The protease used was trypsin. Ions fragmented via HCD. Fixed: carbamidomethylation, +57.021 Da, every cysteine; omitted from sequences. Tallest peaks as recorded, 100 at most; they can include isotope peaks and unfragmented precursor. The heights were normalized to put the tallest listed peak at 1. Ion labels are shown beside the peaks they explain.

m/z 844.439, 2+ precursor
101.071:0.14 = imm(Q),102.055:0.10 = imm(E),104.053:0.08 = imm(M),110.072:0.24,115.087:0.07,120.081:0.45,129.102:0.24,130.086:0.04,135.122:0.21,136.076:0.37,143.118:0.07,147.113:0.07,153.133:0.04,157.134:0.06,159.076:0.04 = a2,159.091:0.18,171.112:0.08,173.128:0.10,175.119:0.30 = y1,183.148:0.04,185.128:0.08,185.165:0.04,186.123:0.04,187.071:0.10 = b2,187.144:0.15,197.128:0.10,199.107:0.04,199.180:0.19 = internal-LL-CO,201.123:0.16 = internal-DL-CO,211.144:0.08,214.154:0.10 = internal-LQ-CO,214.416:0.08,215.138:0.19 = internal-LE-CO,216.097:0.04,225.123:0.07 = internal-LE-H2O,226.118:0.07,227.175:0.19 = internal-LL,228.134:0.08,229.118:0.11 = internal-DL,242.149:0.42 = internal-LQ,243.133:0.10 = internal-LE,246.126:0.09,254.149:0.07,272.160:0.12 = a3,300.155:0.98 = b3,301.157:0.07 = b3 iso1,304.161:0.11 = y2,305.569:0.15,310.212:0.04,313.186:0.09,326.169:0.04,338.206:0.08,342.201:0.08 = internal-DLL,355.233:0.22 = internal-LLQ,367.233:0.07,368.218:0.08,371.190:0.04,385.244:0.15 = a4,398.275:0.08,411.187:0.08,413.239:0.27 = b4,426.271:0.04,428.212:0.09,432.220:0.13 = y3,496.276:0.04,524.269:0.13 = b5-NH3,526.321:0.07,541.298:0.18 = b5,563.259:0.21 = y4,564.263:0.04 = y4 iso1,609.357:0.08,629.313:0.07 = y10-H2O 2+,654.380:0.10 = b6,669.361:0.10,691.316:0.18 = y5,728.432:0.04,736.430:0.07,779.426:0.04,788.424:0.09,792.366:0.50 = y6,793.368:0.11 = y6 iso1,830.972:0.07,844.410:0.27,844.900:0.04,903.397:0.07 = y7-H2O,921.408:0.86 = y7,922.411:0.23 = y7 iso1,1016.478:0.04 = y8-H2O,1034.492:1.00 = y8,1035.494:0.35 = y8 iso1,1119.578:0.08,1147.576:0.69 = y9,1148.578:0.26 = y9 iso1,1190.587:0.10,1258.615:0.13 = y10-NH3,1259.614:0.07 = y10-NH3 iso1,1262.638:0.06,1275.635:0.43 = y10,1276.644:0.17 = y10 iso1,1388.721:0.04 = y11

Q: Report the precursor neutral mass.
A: 1686.863 Da, from (m/z − 1.00728) × 2.

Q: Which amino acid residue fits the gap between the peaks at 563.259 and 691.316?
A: Taking the difference yields 128.057, in agreement with glutamine (Q), residue mass 128.059.

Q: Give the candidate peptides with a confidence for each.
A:
* ADLLQLLETQMQER	0.99

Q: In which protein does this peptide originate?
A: NADPH oxidase 2 (Cybb, Q61093), residues 455 to 468.

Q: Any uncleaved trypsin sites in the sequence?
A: None were missed.